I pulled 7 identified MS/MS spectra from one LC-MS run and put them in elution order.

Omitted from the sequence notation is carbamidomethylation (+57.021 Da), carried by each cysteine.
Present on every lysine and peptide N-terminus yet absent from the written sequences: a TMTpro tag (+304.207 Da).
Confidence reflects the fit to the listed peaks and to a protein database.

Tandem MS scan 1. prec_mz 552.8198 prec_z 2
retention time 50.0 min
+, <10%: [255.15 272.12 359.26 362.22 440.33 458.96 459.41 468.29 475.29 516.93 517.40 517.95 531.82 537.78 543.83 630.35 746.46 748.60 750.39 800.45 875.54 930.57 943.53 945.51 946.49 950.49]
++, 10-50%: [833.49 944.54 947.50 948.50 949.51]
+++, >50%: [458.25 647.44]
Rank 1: GLGDVSPR, 99%
Share of listed intensity explained: 68%
Protein's organism: Streptomyces formicae
Order taken from the database: G3-D4
Peak annotations: 359.26 y3, 458.25 y4, 362.22 b1, 475.29 b2, 647.44 b4, 746.46 b5, 833.49 b6, 930.57 b7, 255.15 y2-NH3, 440.33 y4-H2O, 543.83 p-H2O^2

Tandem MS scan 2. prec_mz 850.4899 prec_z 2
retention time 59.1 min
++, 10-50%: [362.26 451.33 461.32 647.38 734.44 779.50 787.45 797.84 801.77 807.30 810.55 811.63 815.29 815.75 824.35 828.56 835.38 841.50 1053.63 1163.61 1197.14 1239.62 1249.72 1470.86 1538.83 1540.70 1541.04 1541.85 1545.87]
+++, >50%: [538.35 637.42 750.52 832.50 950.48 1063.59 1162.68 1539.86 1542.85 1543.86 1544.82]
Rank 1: GVGESTDIVSK, 99%
Share of listed intensity explained: 49%
Protein's organism: Streptomyces formicae
Order taken from the database: G3-E4
Peak annotations: 451.33 y1, 538.35 y2, 637.42 y3, 750.52 y4, 1053.63 y7, 1239.62 y9, 362.26 b1, 461.32 b2, 647.38 b4, 734.44 b5, 835.38 b6, 950.48 b7, 1063.59 b8, 1162.68 b9, 1249.72 b10, 841.50 p-H2O^2, 1163.61 b9 isotope

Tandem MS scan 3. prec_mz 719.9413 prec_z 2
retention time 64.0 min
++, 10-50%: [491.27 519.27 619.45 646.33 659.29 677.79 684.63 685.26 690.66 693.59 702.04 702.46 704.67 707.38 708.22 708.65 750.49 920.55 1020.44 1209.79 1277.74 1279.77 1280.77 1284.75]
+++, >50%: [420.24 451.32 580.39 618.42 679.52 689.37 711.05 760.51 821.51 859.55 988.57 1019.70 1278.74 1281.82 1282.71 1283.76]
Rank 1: DVVAAVEK, 99%
Share of listed intensity explained: 57%
Protein's organism: Streptomyces formicae
Order taken from the database: none
Peak annotations: 451.32 y1, 580.39 y2, 679.52 y3, 750.49 y4, 821.51 y5, 920.55 y6, 1019.70 y7, 420.24 b1, 519.27 b2, 618.42 b3, 689.37 b4, 760.51 b5, 859.55 b6, 988.57 b7, 491.27 a2, 711.05 p-H2O^2, 619.45 b3 isotope

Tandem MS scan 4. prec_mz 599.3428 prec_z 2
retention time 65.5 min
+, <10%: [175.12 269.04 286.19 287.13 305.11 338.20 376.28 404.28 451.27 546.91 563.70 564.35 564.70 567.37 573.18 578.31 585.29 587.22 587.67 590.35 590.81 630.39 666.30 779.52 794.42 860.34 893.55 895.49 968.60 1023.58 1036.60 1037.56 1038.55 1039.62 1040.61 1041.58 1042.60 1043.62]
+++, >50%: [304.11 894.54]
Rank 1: VYVLDER, 99%
Share of listed intensity explained: 73%
Protein's organism: Streptomyces formicae
Order taken from the database: none
Peak annotations: 175.12 y1, 304.11 y2, 794.42 y6, 404.28 b1, 567.37 b2, 666.30 b3, 779.52 b4, 894.54 b5, 1023.58 b6, 286.19 y2-H2O, 287.13 y2-NH3, 376.28 a1, 590.35 p-H2O^2, 895.49 b5 isotope

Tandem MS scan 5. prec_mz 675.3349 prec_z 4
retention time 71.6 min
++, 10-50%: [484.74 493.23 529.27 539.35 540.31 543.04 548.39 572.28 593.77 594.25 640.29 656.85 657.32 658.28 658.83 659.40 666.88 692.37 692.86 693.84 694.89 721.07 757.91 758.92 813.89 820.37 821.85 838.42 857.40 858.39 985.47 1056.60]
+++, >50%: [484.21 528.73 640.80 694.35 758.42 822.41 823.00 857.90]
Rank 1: YAPDSFAQQAESVHFEGVQQR, 90%
Share of listed intensity explained: 33%
Protein's organism: Streptomyces formicae
Order taken from the database: Y1-A2, P3-S5, S12-R21
Peak annotations: 594.25 y10^2, 658.28 y11^2, 693.84 y12^2, 757.91 y13^2, 821.85 y14^2, 548.39 y14^3, 857.90 y15^2, 572.28 y15^3, 721.07 y19^3, 539.35 b2, 838.42 b5, 985.47 b6, 692.37 b10^2, 820.37 b5-H2O, 1056.60 b7 or b16^2, 540.31 b2 isotope

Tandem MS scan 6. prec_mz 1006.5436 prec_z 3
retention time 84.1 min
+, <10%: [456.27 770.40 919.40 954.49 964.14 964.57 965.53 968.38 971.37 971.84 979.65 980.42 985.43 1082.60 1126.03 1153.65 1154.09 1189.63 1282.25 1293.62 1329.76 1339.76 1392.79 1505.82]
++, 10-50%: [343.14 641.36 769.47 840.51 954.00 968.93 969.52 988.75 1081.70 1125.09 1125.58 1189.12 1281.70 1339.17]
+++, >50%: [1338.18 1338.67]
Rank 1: AGIGGDQVQYVIM[+15.9949]GQVLQAGAGQIPAR, 90%
Share of listed intensity explained: 52%
Order taken from the database: A1-Y10, M13-Q15, L17-Q18, G22-Q23, P25-R27
Peak annotations: 343.14 y3, 456.27 y4, 641.36 y6, 769.47 y8, 840.51 y9, 1081.70 y11, 1293.62 b10, 1392.79 b11, 1505.82 b12, 919.40 b15^2, 968.93 b16^2, 1125.09 b19^2, 1153.65 b20^2, 1189.12 b21^2, 1281.70 b23^2, 1338.67 b24^2, 770.40 y8 isotope, 1082.60 y11 isotope

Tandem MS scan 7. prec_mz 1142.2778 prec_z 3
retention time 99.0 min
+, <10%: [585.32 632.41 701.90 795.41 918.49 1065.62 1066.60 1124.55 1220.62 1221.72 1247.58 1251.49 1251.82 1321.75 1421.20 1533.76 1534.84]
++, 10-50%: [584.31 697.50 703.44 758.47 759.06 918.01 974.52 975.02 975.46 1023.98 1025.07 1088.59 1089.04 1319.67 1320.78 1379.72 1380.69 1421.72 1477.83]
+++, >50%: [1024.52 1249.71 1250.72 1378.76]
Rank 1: VEVAPDSFAVTIDGELVEPSPAAELPLAQR, 90%
Share of listed intensity explained: 70%
Protein's organism: Streptomyces formicae
Order taken from the database: V1-V3, P5-A9, T11-I12, D13-E15, P19-S20, P21-E24, P26-R30
Peak annotations: 584.31 y5, 697.50 y6, 1065.62 y10, 1249.71 y12, 1378.76 y13, 1477.83 y14, 632.41 b3, 703.44 b4, 1220.62 b9, 1319.67 b10, 1533.76 b12, 918.01 b15^2, 1024.52 b17^2, 1089.04 b18^2, 1421.72 b25^2, 974.52 b16^2 or a7, 585.32 y5 isotope, 1250.72 y12 isotope, 1320.78 b10 isotope, 1379.72 y13 isotope, 1534.84 b12 isotope

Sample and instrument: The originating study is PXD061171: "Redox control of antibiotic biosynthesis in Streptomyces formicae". Sample origin: Streptomyces formicae. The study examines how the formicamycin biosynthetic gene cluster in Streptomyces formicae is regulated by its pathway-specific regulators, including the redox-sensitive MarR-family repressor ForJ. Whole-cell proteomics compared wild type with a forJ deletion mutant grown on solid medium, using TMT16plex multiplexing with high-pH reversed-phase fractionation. Sample conditions: material: whole-cell biomass; medium: SFM agar; time: 5 days growth. Protease: trypsin. Fragmentation was carried out by CID, with Orbitrap Eclipse as the instrument. Fragments were measured at unit resolution, so match them within 0.5 m/z.